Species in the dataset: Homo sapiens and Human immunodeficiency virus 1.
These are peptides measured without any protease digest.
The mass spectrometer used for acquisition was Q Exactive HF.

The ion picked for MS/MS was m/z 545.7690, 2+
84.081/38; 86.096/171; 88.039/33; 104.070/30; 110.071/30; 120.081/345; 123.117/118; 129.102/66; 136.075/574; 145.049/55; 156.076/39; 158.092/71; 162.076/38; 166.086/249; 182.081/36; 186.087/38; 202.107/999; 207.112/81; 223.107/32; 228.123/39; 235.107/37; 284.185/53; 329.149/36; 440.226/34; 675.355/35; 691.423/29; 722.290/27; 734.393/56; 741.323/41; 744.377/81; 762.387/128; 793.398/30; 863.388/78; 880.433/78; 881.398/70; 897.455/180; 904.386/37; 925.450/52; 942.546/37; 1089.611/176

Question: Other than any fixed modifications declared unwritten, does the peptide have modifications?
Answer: No.

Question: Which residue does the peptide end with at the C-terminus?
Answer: Phenylalanine (F)

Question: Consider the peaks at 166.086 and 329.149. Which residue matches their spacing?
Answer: The gap amounts to 163.063; the matching residue is tyrosine (Y) at residue mass 163.063.

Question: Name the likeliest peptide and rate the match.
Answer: YARIGNSYF (99%)

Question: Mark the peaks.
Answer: 136.075 imm Y; 120.081 imm F; 166.086 y1; 897.455 a8; 86.096 imm L/I; 762.387 b7; 207.112 a2; 744.377 b7-H2O; 734.393 a7; 925.450 b8; 235.107 b2; 329.149 y2; 675.355 b6

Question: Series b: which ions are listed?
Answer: b2, b6, b7 and b8.

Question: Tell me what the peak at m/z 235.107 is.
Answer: The ion b2 accounts for m/z 235.107: the first 2 residues (YA), charge 1+.